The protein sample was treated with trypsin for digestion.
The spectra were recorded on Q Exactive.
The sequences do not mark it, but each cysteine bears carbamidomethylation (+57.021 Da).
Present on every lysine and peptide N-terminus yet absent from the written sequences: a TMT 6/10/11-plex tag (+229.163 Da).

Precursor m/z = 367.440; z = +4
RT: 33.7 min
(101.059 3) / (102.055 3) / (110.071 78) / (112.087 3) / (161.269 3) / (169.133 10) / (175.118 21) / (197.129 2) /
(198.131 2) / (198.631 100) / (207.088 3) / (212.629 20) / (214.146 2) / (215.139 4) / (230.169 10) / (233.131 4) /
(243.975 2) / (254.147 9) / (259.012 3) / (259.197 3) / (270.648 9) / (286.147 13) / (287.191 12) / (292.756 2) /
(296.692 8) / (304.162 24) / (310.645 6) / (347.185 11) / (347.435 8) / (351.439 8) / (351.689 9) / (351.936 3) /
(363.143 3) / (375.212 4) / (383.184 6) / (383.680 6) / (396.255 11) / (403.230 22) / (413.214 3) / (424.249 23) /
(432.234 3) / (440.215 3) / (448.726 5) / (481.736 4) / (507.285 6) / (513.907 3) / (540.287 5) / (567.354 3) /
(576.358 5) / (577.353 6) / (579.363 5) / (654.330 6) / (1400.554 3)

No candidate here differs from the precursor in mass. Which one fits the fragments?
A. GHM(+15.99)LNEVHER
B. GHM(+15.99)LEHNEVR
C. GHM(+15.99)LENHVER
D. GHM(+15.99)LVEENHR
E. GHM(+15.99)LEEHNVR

The answer is C. The b and y ion matches total 9 for A, 8 for B, 11 for C, 6 for D and 7 for E.

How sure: 0.99
Peak labels: 102.06 immonium E, 110.07 immonium H, 112.09 immonium R-NH3, 175.12 y1, 212.63 b2^2+, 230.17 cleaved tag, 259.20 a1, 270.65 y4^2+, 286.15 b3^2+, 287.19 b1, 304.16 y2, 351.44 prec-CH4SO^4+, 351.69 prec-CH4SO^4+ iso1, 383.18 y6-H2O^2+, 383.68 y6-NH3^2+, 396.26 a2, 403.23 y3, 424.25 b2, 440.22 y7-NH3^2+, 448.73 y7^2+, 507.29 b3-CH4SO, 540.29 y4, 654.33 y5